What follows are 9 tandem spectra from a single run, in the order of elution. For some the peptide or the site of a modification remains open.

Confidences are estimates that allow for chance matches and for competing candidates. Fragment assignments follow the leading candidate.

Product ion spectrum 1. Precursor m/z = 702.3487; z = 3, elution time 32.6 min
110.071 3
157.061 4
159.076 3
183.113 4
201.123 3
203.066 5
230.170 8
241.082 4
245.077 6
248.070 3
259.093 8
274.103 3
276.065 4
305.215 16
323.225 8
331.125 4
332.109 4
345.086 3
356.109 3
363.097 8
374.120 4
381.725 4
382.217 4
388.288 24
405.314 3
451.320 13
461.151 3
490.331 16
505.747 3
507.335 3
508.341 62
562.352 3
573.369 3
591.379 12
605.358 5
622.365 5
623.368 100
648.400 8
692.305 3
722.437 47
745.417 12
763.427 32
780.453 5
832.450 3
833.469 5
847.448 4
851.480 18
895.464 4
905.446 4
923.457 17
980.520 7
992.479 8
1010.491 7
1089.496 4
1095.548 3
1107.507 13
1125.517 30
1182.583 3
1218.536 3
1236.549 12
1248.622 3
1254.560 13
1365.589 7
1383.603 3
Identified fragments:
451.320 → y1+ +K[TMTpro]
508.341 → y2+ +G
623.368 → y3+ +D
722.437 → y4+ +V
851.480 → y5+ +E
980.520 → y6+ +E
1095.548 → y7+ +D
1182.583 → y8+ +S
490.331 → b2+ +K[TMTpro]G
591.379 → b3+ +T
648.400 → b4+ +G
763.427 → b5+ +D
382.217 → b5++
923.457 → b6+ +C[Carbamidomethyl]
1010.491 → b7+ +S
505.747 → b7++
1125.517 → b8+ +D
1254.560 → b9+ +E
1383.603 → b10+ +E
692.305 → b10++
605.358 → y3-H2O+
833.469 → y5-H2O+
573.369 → b3-H2O+
745.417 → b5-H2O+
905.446 → b6-H2O+
992.479 → b7-H2O+
1107.507 → b8-H2O+
1236.549 → b9-H2O+
1365.589 → b10-H2O+
405.314 → a1+
895.464 → a6+
159.076 → internal GT
203.066 → internal SD
241.082 → internal EE-H2O
245.077 → internal DE
248.070 → internal C[Carbamidomethyl]S
259.093 → internal EE
274.103 → internal TGD
276.065 → internal DC[Carbamidomethyl]
331.125 → internal GTGD
332.109 → internal SDE
345.086 → internal DC[Carbamidomethyl]S-H2O
356.109 → internal DEE-H2O
363.097 → internal DC[Carbamidomethyl]S
374.120 → internal DEE
461.151 → internal SDEE
305.215 → whole tag
Leading candidate: K[TMTpro]GTGDC[Carbamidomethyl]SDEEVDGK[TMTpro], 70%; else [TMTpro]-KGTGDC[Carbamidomethyl]SDEEVDGK[TMTpro], 30%

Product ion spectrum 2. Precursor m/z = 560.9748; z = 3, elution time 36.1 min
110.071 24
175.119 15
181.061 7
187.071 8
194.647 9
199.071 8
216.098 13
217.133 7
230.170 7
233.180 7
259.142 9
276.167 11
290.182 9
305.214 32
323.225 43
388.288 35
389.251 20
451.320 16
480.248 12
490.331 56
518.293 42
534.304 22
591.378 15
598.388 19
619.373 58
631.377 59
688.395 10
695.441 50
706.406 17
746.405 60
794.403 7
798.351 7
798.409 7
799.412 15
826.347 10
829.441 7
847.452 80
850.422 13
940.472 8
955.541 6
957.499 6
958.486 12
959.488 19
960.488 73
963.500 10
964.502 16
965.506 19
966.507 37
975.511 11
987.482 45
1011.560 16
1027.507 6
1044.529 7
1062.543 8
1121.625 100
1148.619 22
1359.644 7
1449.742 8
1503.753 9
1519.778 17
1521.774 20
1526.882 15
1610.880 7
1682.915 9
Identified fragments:
175.119 → y1+ +R
276.167 → y2+ +T
389.251 → y3+ +I
518.293 → y4+ +E
631.377 → y5+ +I
746.405 → y6+ +D
847.452 → y7+ +T
975.511 → y8+ +Q
1062.543 → y9+ +S
490.331 → b2+ +K[TMTpro]G
619.373 → b3+ +E
706.406 → b4+ +S
259.142 → y2-NH3+
829.441 → y7-H2O+
957.499 → y8-H2O+
958.486 → y8-NH3+
1044.529 → y9-H2O+
688.395 → b4-H2O+
591.378 → a3+
305.214 → whole tag
Leading candidate: K[TMTpro]GESQTDIEITR, 99%

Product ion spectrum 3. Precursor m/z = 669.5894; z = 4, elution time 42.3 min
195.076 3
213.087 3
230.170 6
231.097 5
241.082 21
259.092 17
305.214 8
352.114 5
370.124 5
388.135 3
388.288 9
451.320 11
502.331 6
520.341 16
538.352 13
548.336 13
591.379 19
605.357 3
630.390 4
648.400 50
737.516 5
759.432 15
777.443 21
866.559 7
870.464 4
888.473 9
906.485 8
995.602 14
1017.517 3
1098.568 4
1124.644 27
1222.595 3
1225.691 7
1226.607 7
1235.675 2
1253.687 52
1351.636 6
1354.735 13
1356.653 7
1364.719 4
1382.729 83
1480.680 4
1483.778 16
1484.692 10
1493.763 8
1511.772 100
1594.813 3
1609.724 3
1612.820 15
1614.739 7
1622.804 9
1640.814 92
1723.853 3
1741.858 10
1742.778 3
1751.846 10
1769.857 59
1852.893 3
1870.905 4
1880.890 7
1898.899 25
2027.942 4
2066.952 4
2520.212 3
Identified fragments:
451.320 → y1+ +K[TMTpro]
520.341 → y2+ +S[Dehydrated]
591.379 → y3+ +A
648.400 → y4+ +G
777.443 → y5+ +E
906.485 → y6+ +E
737.516 → b1+ +[TMTpro]-K[TMTpro]
866.559 → b2+ +E
995.602 → b3+ +E
1124.644 → b4+ +E
1253.687 → b5+ +E
1382.729 → b6+ +E
1511.772 → b7+ +E
1640.814 → b8+ +E
1769.857 → b9+ +E
1898.899 → b10+ +E
2027.942 → b11+ +E
502.331 → y2-H2O+
630.390 → y4-H2O+
759.432 → y5-H2O+
888.473 → y6-H2O+
1017.517 → y7-H2O+
1235.675 → b5-H2O+
1364.719 → b6-H2O+
1493.763 → b7-H2O+
1622.804 → b8-H2O+
1751.846 → b9-H2O+
1880.890 → b10-H2O+
2066.952 → b12-H2O+
1225.691 → a5+
1354.735 → a6+
1483.778 → a7+
1612.820 → a8+
1741.858 → a9+
1870.905 → a10+
231.097 → internal EE-CO
241.082 → internal EE-H2O
259.092 → internal EE
370.124 → internal EEE-H2O
388.135 → internal EEE
305.214 → whole tag
Leading candidate: [TMTpro]-K[TMTpro]EEEEEEEEEEGAS[Dehydrated]K[TMTpro], 90%

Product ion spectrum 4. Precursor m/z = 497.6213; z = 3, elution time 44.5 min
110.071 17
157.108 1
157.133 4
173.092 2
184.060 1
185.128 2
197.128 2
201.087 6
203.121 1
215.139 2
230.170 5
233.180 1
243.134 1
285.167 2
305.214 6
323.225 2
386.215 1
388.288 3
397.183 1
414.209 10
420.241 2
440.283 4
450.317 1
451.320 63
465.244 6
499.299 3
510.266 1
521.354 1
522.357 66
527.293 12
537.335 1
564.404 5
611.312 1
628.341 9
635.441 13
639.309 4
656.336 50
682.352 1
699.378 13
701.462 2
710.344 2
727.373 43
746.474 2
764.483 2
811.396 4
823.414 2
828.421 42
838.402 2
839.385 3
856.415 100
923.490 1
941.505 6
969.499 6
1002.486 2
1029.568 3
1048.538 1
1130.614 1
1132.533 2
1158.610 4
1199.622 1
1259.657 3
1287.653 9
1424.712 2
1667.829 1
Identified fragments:
451.320 → y1+ +K[TMTpro]
522.357 → y2+ +A
635.441 → y3+ +L
764.483 → y4+ +E
285.167 → b2+ +RQ
414.209 → b3+ +E
527.293 → b4+ +L
656.336 → b5+ +E
727.373 → b6+ +A
856.415 → b7+ +E
969.499 → b8+ +L
746.474 → y4-H2O+
397.183 → b3-NH3+
510.266 → b4-NH3+
639.309 → b5-NH3+
710.344 → b6-NH3+
838.402 → b7-H2O+
839.385 → b7-NH3+
386.215 → a3+
499.299 → a4+
628.341 → a5+
699.378 → a6+
828.421 → a7+
941.505 → a8+
157.133 → internal LA-CO
173.092 → internal EA-CO
185.128 → internal LA
201.087 → internal EA
215.139 → internal EL-CO
243.134 → internal EL
305.214 → whole tag
Leading candidate: RQELEAELAK[TMTpro], 99%

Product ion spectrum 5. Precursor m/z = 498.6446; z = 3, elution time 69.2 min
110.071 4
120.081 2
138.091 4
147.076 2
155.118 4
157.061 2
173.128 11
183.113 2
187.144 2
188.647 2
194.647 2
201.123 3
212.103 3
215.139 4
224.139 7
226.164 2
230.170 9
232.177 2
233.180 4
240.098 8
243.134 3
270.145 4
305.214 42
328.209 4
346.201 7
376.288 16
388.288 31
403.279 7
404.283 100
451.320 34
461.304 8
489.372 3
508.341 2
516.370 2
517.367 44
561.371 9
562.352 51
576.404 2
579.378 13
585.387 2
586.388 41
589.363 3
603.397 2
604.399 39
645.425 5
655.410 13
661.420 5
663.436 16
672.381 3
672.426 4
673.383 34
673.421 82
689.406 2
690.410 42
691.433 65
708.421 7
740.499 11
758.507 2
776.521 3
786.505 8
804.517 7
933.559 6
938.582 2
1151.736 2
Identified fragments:
451.320 → y1+ +K[TMTpro]
226.164 → y1++
579.378 → y2+ +Q
690.410 → y3+ +E[Dehydrated]
404.283 → b1+ +[TMTpro]-V
517.367 → b2+ +I
604.399 → b3+ +S
691.433 → b4+ +S
804.517 → b5+ +I
561.371 → y2-H2O+
562.352 → y2-NH3+
673.383 → y3-NH3+
586.388 → b3-H2O+
673.421 → b4-H2O+
786.505 → b5-H2O+
376.288 → a1+
489.372 → a2+
576.404 → a3+
663.436 → a4+
776.521 → a5+
173.128 → internal IS-CO
183.113 → internal IS-H2O
201.123 → internal IS
212.103 → internal E[Dehydrated]Q-CO
240.098 → internal E[Dehydrated]Q
305.214 → whole tag
Leading candidate: [TMTpro]-VISSIE[Dehydrated]QK[TMTpro], 70%; else [TMTpro]-VISS[Dehydrated]IEQK[TMTpro], 15%; else something unlisted, 15%

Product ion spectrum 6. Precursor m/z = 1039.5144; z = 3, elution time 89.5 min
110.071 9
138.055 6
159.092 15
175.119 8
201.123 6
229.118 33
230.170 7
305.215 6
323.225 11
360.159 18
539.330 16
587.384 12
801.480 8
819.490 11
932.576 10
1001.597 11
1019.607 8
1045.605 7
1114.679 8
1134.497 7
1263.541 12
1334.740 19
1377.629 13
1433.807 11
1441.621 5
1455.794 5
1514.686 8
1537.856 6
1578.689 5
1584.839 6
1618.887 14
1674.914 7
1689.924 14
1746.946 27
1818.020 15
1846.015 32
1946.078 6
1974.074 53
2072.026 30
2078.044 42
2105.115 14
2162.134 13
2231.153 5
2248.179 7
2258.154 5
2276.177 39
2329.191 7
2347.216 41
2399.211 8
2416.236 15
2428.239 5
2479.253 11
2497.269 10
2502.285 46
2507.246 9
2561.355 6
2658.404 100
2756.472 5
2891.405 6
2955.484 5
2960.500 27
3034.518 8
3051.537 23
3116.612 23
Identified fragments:
175.119 → y1+ +R
1441.621 → y11+
819.490 → b6+
932.576 → b7+ +L
1019.607 → b8+ +S
1537.856 → b12+
1674.914 → b13+ +H
801.480 → b6-H2O+
1001.597 → b8-H2O+
1114.679 → b9-H2O+
110.071 → immonium H
159.092 → immonium W
305.215 → whole tag
Leading candidate: [TMTpro]-AALTSALSIQNYHLEC[Carbamidomethyl]TETQ[Deamidated]AWM[Oxidation]R with an M+1 precursor, 60%; else [TMTpro]-AALTSALSIQNYHLEC[Carbamidomethyl]TETQAWM[Oxidation]R with an M+2 precursor, 10%; else something unlisted, 30%

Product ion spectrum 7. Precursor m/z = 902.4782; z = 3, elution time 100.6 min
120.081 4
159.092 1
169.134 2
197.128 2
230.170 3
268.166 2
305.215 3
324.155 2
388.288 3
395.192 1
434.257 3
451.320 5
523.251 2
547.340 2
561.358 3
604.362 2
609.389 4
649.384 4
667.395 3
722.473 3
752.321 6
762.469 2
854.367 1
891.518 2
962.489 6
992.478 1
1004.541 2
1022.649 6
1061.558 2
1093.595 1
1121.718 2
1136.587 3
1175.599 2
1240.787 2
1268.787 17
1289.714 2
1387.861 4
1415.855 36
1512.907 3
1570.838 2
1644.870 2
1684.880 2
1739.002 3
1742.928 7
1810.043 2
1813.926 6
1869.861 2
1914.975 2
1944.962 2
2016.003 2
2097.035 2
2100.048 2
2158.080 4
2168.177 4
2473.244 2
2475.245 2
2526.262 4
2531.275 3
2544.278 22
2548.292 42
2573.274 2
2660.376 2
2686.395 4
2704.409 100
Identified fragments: none
Leading candidate: unknown

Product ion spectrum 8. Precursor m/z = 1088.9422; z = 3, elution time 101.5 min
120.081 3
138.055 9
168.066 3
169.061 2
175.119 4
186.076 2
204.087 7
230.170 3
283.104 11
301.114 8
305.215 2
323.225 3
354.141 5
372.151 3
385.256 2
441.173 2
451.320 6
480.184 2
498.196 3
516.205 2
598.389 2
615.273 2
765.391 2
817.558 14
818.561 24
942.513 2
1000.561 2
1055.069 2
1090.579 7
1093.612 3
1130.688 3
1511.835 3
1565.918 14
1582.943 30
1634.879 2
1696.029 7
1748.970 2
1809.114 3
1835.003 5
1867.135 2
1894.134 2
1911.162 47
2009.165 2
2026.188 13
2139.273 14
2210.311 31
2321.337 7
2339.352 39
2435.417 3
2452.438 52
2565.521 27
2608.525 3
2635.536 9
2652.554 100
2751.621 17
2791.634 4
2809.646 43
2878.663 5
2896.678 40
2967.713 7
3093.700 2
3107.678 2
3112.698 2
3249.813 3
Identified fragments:
175.119 → y1+ +R
385.256 → y3+ +PL
817.558 → y4+ +K[TMTpro]
1130.688 → y7+ +PTD
301.114 → b3+ +EGN
372.151 → b4+ +A
516.205 → b6+ +SG
615.273 → b7+ +V
169.061 → b2-H2O+
283.104 → b3-H2O+
354.141 → b4-H2O+
441.173 → b5-H2O+
498.196 → b6-H2O+
305.215 → whole tag
Leading candidate: EGNASGVSLLEALDTILPPTRPTDK[TMTpro]PLR, 90%

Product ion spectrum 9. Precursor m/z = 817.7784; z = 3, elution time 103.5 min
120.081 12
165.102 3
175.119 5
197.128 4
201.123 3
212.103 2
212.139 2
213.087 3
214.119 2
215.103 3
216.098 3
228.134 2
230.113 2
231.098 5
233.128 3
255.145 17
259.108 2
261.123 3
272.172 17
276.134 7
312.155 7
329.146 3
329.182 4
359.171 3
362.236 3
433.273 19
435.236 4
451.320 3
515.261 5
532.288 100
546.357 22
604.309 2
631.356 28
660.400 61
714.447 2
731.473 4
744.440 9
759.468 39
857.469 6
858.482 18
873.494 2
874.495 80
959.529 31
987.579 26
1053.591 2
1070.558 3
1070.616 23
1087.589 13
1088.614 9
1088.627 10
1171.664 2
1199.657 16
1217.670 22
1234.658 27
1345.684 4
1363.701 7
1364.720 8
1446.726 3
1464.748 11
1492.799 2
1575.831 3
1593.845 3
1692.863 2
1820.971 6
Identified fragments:
175.119 → y1+ +R
272.172 → y2+ +P
435.236 → y3+ +Y
532.288 → y4+ +P
631.356 → y5+ +V
744.440 → y6+ +L
858.482 → y7+ +N
959.529 → y8+ +T
1087.589 → y9+ +Q
1234.658 → y10+ +F
1363.701 → y11+ +E
1464.748 → y12+ +T
1692.863 → y14+ +DL
362.236 → b1+ +[TMTpro]-G
433.273 → b2+ +A
546.357 → b3+ +L
660.400 → b4+ +N
759.468 → b5+ +V
874.495 → b6+ +D
987.579 → b7+ +L
1088.627 → b8+ +T
1217.670 → b9+ +E
1492.799 → b11+ +FQ
1593.845 → b12+ +T
1820.971 → b14+ +NL
255.145 → y2-NH3+
515.261 → y4-NH3+
1070.558 → y9-NH3+
1345.684 → y11-H2O+
1446.726 → y12-H2O+
857.469 → b6-NH3+
1070.616 → b8-H2O+
1199.657 → b9-H2O+
1575.831 → b12-H2O+
731.473 → a5+
197.128 → internal VP
212.103 → internal QT-H2O
213.087 → internal TE-H2O
214.119 → internal NV
215.103 → internal VD
216.098 → internal TN
228.134 → internal LN
230.113 → internal QT
231.098 → internal TE
233.128 → internal PY-CO
261.123 → internal PY
276.134 → internal FQ
329.146 → internal NVD
329.182 → internal TNL
120.081 → immonium F
Leading candidate: [TMTpro]-GALNVDLTEFQTNLVPYPR, 99%

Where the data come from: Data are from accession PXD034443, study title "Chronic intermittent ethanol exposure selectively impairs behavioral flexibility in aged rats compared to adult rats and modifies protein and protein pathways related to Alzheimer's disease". Sample organism: Rattus norvegicus. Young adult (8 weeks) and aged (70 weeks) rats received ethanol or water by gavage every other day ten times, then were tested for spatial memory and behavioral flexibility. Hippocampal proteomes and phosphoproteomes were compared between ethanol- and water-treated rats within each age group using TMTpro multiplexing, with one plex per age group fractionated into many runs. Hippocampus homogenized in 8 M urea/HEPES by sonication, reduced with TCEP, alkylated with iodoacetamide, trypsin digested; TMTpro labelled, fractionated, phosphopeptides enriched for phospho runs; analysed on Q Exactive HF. Peptides were generated by digestion with trypsin. Acquired on Q Exactive HF.